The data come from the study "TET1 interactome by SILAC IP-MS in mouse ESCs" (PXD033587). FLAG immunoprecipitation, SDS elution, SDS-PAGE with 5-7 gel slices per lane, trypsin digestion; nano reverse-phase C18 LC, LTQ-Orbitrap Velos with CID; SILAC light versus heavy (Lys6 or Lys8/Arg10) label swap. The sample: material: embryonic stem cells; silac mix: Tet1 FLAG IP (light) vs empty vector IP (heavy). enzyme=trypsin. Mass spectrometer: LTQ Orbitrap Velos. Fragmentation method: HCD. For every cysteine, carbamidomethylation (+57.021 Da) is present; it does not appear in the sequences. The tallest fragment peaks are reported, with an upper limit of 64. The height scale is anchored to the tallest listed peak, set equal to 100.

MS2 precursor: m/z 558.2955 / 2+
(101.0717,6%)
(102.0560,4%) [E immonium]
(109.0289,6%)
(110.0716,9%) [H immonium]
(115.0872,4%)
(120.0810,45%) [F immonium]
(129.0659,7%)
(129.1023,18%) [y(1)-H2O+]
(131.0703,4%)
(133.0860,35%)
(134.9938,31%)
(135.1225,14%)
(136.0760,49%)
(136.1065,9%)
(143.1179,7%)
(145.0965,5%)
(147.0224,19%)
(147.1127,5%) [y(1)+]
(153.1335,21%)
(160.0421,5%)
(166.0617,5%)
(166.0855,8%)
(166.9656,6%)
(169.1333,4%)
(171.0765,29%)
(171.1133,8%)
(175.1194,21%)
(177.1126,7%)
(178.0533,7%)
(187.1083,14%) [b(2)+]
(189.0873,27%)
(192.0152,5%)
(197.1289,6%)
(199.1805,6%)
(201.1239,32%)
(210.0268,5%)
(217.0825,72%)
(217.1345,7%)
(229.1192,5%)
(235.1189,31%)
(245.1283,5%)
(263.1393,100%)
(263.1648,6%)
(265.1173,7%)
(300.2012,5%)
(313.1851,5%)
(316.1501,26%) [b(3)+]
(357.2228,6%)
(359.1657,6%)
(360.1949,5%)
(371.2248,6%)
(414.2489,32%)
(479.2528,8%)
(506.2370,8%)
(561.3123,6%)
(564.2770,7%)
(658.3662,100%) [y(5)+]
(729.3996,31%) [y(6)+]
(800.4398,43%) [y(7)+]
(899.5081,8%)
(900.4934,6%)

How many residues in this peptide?
10 residues.

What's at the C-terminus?
That is lysine (K).

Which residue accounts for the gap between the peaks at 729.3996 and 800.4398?
It works out to 71.0402, which fits alanine (A) (residue mass 71.0371).

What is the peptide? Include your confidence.
* VSEAALFHNK: good

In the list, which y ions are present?
y1, y5, y6 and y7.

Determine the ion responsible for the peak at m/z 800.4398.
m/z 800.4398, ion y(7)+, the last 7 residues (AALFHNK), charge 1+.